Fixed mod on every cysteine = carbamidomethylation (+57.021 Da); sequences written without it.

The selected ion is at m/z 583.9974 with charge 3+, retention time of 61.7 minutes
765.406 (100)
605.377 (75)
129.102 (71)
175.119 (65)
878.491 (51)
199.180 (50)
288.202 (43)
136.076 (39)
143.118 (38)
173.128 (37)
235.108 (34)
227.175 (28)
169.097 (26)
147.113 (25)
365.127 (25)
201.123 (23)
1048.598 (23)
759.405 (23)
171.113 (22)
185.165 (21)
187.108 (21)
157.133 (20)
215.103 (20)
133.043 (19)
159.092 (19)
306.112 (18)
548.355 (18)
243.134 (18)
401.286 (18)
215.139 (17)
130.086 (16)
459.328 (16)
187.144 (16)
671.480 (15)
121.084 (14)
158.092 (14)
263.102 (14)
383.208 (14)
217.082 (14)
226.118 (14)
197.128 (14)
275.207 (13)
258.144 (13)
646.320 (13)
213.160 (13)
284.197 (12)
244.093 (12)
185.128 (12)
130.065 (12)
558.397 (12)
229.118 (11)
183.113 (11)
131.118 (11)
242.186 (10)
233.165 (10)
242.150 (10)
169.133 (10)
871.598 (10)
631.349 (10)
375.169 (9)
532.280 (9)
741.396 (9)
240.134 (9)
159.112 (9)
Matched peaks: 175.119 y1 | 288.202 y2 | 401.286 y3 | 548.355 y4 | 605.377 y5 | 765.406 y6 | 383.208 y6++ | 878.491 y7 | 1048.598 y9 | 227.175 b2 | 532.280 b5 | 631.349 b6 | 759.405 b8 | 158.092 y1-NH3 | 741.396 b8-H2O | 199.180 a2 | 242.150 int. AGI | 284.197 int. GIL | 306.112 int. TGM[Oxidation] | 365.127 int. CGF | 375.169 int. GM[Oxidation]VA | 133.043 immonium C(cam)
Proposed peptide: IITGM[Oxidation]VAGILCGFLIR
Probability correct: 0.99
Close rivals: none in contention
Modified residues: oxidation on M5
Molecular formula: C79H136N20O20S2
Calculated mass: 1748.9681 Da
Precursor mass error: +1.3 ppm
Share of listed intensity explained: 45%
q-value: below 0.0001
Protein match: Sodium/dicarboxylate symporter (VSAL_I1281, B6EK16)
Protein positions: 16-31
Species: Aliivibrio salmonicida
Neutral mass: 1748.970 Da

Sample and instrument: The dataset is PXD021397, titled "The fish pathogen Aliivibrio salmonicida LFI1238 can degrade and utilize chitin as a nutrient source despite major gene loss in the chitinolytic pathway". Sample from Aliivibrio salmonicida LFI1238. Recorded for this sample: strain: LFI1238; medium: minimal medium with 1% beta-chitin as sole carbon source; time: mid-exponential phase. Digestion was done with trypsin. Measured on Q Exactive (HCD).